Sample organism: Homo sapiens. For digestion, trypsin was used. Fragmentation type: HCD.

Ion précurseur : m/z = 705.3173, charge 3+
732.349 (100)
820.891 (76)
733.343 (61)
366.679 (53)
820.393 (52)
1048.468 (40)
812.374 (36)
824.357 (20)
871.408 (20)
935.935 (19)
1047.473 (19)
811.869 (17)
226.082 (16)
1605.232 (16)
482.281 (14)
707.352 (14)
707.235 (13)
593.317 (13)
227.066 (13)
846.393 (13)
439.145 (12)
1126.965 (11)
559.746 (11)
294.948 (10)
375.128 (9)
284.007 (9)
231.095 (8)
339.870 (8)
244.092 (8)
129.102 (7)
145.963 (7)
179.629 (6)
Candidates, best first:
- ENETPRN[Deamidated]PQNSNPEGTSNK [55%]
- ENETPRNPQ[Deamidated]NSNPEGTSNK [15%]
- ENETPRNPQN[Deamidated]SNPEGTSNK [15%]
Protein match: Putative ankyrin repeat domain-containing protein 26-like protein (ANKRD26P1, Q6NSI1)
Species: Homo sapiens
Observed mass: 2112.930 Da
Labelled peaks under the best match: y1-H2O 129.102, b2-H2O 226.082, b2-NH3 227.066, internal-ET 231.095, b2 244.092, y7++ 366.679, y7 732.349, y15-H2O++ 811.869, y15-NH3++ 812.374, y15++ 820.891, b7-H2O 824.357, y8 846.393, y16++ 871.408, y17++ 935.935, y10 1047.473